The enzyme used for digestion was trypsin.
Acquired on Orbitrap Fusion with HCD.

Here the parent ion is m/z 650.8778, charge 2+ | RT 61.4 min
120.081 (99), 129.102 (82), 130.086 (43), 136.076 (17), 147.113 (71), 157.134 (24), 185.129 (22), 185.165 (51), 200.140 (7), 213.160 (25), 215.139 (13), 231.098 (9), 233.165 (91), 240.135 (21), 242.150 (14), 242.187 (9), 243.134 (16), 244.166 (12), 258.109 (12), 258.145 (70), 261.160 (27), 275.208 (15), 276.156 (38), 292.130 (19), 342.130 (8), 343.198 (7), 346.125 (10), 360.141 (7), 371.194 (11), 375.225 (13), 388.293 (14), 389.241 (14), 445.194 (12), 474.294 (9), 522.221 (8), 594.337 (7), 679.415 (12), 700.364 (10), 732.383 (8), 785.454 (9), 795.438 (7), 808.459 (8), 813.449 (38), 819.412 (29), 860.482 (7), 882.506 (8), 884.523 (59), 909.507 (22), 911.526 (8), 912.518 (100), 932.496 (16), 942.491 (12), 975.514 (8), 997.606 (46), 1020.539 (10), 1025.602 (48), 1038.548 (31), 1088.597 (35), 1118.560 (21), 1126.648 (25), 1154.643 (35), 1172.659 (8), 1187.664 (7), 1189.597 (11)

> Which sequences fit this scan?
LVLDRESVIEK
ID confidence: confident, 99%
Could also be: none found

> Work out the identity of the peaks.
y_1-H2O 129.102, y_1-NH3 130.086, y_1 147.113, a_2 185.165, b_2 213.160, y_2-H2O 258.145, y_2 276.156, y_3 389.241, y_10^2+ 594.337, a_7 785.454, b_7-H2O 795.438, b_7 813.449, y_7 860.482, a_8 884.523, b_8 912.518, y_8 975.514, a_9 997.606, b_9 1025.602, y_9 1088.597, a_10 1126.648, b_10 1154.643, y_10 1187.664
Probably mixed in: IAGEISEEVVEK [z=2] - b_2 185.129, b_3 242.150, b_4 371.194, y_3 375.225, y_4 474.294, y_6 732.383, y_7 819.412, y_8 932.496, y_10 1118.560, y_11 1189.597